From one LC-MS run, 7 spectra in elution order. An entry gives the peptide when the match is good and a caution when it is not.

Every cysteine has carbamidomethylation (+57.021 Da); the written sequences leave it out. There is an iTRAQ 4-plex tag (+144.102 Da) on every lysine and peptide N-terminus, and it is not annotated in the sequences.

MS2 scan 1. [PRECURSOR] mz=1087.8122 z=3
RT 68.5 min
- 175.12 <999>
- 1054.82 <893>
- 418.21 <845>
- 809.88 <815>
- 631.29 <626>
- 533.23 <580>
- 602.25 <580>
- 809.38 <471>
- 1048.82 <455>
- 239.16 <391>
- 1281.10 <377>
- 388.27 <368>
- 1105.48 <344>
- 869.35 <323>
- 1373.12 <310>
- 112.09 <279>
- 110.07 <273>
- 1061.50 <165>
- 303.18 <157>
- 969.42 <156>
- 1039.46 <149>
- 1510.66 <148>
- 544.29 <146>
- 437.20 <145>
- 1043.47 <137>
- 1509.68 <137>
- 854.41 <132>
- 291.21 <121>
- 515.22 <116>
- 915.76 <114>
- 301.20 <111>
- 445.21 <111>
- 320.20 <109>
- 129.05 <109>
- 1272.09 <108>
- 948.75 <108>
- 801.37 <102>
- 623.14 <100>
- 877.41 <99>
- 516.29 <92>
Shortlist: {"GTDDS(+79.97)PKN(+0.98)SQEDLQDRHVSSEEMMR selected as M+1": "uncertain", "GTDDS(+79.97)PKNSQ(+0.98)EDLQDRHVSSEEMMR selected as M+1": "outside chance", "GTDDS(+79.97)PKNSQEDLQ(+0.98)DRHVSSEEMMR selected as M+1": "outside chance", "GTDDS(+79.97)PKNSQEDLQDRHVSSEEMMR selected as M+2": "outside chance"}
Either deamidation, or the instrument picked a heavier isotope.
Precursor neutral mass: 3260.415 Da (M+1 peak)
Peak assignments (best match): 110.07 Imm-H, 112.09 Imm-R-NH3, 175.12 y_1, 303.18 b_2, 418.21 b_3, 437.20 y_3, 515.22 b_4-H2O, 533.23 b_4, 602.25 b_5-H3PO4, 631.29 y_10²⁺, 809.38 y_13²⁺, 809.88 y_13²⁺ M+1, 869.35 y_7, 1105.48 y_9, 1272.09 y_20-H2O²⁺, 1281.10 y_20²⁺, 1373.12 y_22-H3PO4²⁺

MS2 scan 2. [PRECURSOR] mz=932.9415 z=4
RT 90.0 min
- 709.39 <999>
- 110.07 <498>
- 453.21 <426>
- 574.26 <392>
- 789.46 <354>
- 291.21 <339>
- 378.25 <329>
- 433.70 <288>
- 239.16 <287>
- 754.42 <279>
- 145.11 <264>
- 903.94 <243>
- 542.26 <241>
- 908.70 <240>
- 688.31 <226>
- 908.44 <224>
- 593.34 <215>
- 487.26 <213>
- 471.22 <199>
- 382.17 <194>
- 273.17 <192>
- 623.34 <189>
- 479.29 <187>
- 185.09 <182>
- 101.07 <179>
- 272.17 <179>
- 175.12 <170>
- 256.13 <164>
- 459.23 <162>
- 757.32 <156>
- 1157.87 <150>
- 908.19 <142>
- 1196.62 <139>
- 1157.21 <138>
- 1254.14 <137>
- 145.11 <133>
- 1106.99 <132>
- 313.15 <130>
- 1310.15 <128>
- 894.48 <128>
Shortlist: {"QGEDNS(+79.97)HTQDTEDLEKDTREELPVNTSK selected as M+1": "favoured", "QGEDNSHT(+79.97)QDTEDLEKDTREELPVNTSK selected as M+1": "outside chance"}
The peaks do not settle the modification site.
Precursor neutral mass: 3727.737 Da (M+1 peak)
Peak assignments (best match): 101.07 Imm-Q, 110.07 Imm-H, 145.11 intact tag, 273.17 b_1, 291.21 y_1, 378.25 y_2, 459.23 b_3, 479.29 y_3, 574.26 b_4, 593.34 y_4, 688.31 b_5, 709.39 y_11²⁺, 757.32 b_6-H3PO4, 789.46 y_6, 908.19 prec-H3PO4⁴⁺, 908.44 prec-H3PO4⁴⁺ M+1, 908.70 prec-H3PO4⁴⁺ M+2, 1106.99 b_17-H3PO4²⁺, 1196.62 y_18²⁺, 1254.14 y_19²⁺

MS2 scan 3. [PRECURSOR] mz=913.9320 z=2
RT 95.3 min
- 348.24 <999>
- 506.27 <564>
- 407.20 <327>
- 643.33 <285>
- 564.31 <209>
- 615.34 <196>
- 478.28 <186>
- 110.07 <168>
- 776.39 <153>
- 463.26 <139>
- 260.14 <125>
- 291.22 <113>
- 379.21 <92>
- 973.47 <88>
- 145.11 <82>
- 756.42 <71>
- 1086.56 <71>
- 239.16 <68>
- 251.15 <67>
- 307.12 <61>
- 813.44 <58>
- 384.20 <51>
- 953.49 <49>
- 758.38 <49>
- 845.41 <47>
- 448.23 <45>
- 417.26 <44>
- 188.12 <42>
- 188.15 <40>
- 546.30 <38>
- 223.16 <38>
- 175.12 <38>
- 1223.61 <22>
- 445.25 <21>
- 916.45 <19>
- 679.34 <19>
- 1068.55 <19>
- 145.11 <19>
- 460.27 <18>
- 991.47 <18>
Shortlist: {"DFVHLGASPDT(+79.97)N(+0.98)GK": "probable"}
Mods: phosphorylation on T11 and deamidation on N12
Molecular formula: C71[13C]6H120N19[15N]2O28P
Calculated mass: 1825.8491 Da
Precursor mass error: +0.2 ppm
Precursor neutral mass: 1825.849 Da
Residues whose order the peaks leave open: A7-T11
Peak assignments: 110.07 Imm-H, 145.11 intact tag, 223.16 int. HL-CO, 251.15 int. HL, 260.14 b_1, 291.22 y_1, 348.24 y_2, 379.21 a_2, 384.20 int. FVH, 407.20 b_2, 445.25 y_3-H2O, 463.26 y_3, 478.28 a_3, 506.27 b_3, 546.30 y_4-H3PO4, 615.34 a_4, 643.33 b_4, 756.42 b_5, 758.38 y_6-H3PO4, 813.44 b_6, 845.41 y_7-H3PO4, 916.45 y_8-H3PO4, 953.49 b_8-H2O, 973.47 y_9-H3PO4, 1086.56 y_10-H3PO4, 1223.61 y_11-H3PO4

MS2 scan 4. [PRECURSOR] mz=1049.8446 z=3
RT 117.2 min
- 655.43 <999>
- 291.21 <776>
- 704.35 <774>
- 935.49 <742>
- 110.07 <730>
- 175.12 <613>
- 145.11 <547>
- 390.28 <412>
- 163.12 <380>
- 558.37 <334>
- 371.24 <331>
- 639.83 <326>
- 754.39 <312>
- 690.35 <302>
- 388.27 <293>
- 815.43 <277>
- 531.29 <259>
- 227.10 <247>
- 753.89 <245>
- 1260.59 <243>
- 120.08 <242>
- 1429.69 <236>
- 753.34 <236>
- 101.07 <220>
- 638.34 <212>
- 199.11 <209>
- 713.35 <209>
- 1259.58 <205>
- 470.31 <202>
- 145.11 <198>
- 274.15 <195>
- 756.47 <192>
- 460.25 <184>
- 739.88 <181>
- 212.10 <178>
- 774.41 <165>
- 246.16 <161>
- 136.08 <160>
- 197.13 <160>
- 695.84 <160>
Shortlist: {"HNELGTTTGGS(+79.97)PENGEGTELAITPPAVK selected as M+2": "outside chance", "HNELGT(+79.97)TTGGSPEN(+0.98)GEGTELAITPPAVK selected as M+1": "outside chance", "HNELGT(+79.97)TTGGSPENGEGTELAITPPAVK selected as M+2": "outside chance", "HNELGTT(+79.97)TGGSPENGEGTELAITPPAVK selected as M+2": "outside chance"}
Precursor neutral mass: 3146.512 Da (M+2 peak)
Peak assignments (best match): 110.07 Imm-H, 145.11 intact tag, 291.21 y_1, 390.28 y_2, 558.37 y_4, 638.34 b_4, 655.43 y_5, 756.47 y_6
Likely also present: EWASRHS(+79.97)LGQEVIGIGGSQDESEVPVR, charge 3, m/z 1049.51; its peaks: 175.12 y_1, 371.24 y_3, 470.31 y_4, 774.41 b_5, 815.43 y_7, 1259.58 y_12, 1429.69 y_14

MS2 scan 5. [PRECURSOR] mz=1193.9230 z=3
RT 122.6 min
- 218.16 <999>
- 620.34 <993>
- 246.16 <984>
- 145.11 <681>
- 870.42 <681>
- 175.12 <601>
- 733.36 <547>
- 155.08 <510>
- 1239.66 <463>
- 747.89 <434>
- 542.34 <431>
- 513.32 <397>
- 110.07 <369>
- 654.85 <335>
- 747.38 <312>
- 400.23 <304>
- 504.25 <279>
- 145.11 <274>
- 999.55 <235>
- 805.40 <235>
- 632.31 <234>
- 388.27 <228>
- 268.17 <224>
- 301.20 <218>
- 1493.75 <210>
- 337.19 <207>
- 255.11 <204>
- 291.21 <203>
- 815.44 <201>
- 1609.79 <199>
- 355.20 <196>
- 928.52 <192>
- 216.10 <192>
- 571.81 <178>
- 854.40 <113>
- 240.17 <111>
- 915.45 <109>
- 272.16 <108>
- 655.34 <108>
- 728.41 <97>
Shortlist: {"TPGLSQSLALSSDEILDDGQS(+79.97)PKHTQSQNR selected as M+2": "secure"}
Mods: phosphorylation on S21
Molecular formula: C140[13C]6H242N43[15N]2O57P
Calculated mass: 3576.7301 Da
Precursor neutral mass: 3578.747 Da (M+2 peak)
Residues whose order the peaks leave open: P2-G3, S5-Q6, L10-S21, S27-N29
Peak assignments: 110.07 Imm-H, 145.11 intact tag, 155.08 int. PG, 175.12 y_1, 216.10 int. SQ, 218.16 a_1, 246.16 b_1, 268.17 int. PGL, 272.16 int. SLA, 355.20 int. PGLS, 400.23 b_3, 504.25 y_4, 513.32 b_4, 571.81 y_8²⁺, 620.34 y_9²⁺, 632.31 y_5, 654.85 y_10-H3PO4²⁺, 728.41 b_6, 733.36 y_6, 747.38 y_12-H3PO4²⁺, 747.89 y_12-H3PO4²⁺ M+1, 815.44 b_7, 870.42 y_7, 928.52 b_8, 999.55 b_9, 1239.66 y_9

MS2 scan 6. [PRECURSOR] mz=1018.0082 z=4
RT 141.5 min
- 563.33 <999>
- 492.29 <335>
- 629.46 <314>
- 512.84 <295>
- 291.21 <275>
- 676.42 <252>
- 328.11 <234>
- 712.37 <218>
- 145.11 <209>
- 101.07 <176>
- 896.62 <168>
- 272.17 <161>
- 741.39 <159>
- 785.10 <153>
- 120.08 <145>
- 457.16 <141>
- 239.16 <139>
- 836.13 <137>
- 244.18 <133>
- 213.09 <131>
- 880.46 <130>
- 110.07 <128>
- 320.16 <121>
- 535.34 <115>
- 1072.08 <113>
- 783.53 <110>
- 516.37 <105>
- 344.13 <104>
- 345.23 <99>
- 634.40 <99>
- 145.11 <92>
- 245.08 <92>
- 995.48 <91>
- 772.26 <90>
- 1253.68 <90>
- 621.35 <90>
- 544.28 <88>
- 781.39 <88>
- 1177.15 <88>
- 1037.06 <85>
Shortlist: {"VTFALPDDEAEDTS(+79.97)PLAVKQESDEVKSSFEK selected as M+1": "favoured", "VTFALPDDEAEDT(+79.97)SPLAVKQESDEVKSSFEK selected as M+1": "outside chance"}
The peaks do not settle the modification site.
Precursor neutral mass: 4068.004 Da (M+1 peak)
Peak assignments (best match): 101.07 Imm-Q, 120.08 Imm-F, 145.11 intact tag, 213.09 int. PD, 244.18 b_1, 245.08 int. DE, 291.21 y_1, 320.16 int. TFA, 328.11 int. PDD, 345.23 b_2, 457.16 int. PDDE, 492.29 b_3, 535.34 a_4, 563.33 b_4, 621.35 y_8²⁺, 676.42 b_5, 741.39 y_5, 785.10 y_17³⁺, 1072.08 y_15²⁺, 1177.15 y_17²⁺

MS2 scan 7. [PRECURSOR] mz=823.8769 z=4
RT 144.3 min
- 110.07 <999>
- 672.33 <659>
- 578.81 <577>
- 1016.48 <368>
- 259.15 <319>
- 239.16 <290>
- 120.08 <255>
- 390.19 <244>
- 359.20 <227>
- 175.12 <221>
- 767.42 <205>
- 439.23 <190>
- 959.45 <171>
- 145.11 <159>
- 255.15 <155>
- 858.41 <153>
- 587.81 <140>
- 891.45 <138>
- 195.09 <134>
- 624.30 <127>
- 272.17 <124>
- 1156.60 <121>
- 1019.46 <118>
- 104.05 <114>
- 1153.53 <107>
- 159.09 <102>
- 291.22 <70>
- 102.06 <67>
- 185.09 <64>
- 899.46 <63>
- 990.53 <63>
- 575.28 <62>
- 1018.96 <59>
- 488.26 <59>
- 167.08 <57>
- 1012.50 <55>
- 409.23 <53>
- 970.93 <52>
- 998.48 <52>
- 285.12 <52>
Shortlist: {"NMPSFRLPS(+79.97)PPNTVDMEHGTWPSESPR selected as M+2": "uncertain", "NMPSFRLPS(+79.97)PPN(+0.98)TVDMEHGTWPSESPR selected as M+1": "uncertain"}
Either deamidation, or the instrument picked a heavier isotope.
Precursor neutral mass: 3291.478 Da (M+2 peak)
Peak assignments (best match): 102.06 Imm-E, 104.05 Imm-M, 110.07 Imm-H, 120.08 Imm-F, 145.11 intact tag, 159.09 Imm-W, 167.08 int. PS-H2O, 175.12 y_1, 185.09 int. PS, 195.09 int. HG, 255.15 y_2-NH3, 259.15 b_1, 272.17 y_2, 359.20 y_3, 390.19 b_2, 439.23 b_6²⁺, 488.26 int. PSFR, 575.28 y_5, 578.81 b_9-H3PO4²⁺, 624.30 int. PPNTVD, 672.33 y_6, 858.41 y_7, 959.45 y_8, 990.53 b_7, 998.48 y_9-H2O, 1016.48 y_9, 1018.96 y_18²⁺, 1019.46 y_18²⁺ M+1, 1153.53 y_10, 1156.60 b_9-H3PO4

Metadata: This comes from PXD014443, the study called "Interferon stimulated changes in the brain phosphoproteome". The specimen is from Mus musculus. The sample: material: primary astrocytes; extract: singly phosphorylated peptides; fraction: 2. The digesting enzyme was trypsin. Instrument of acquisition: Q Exactive.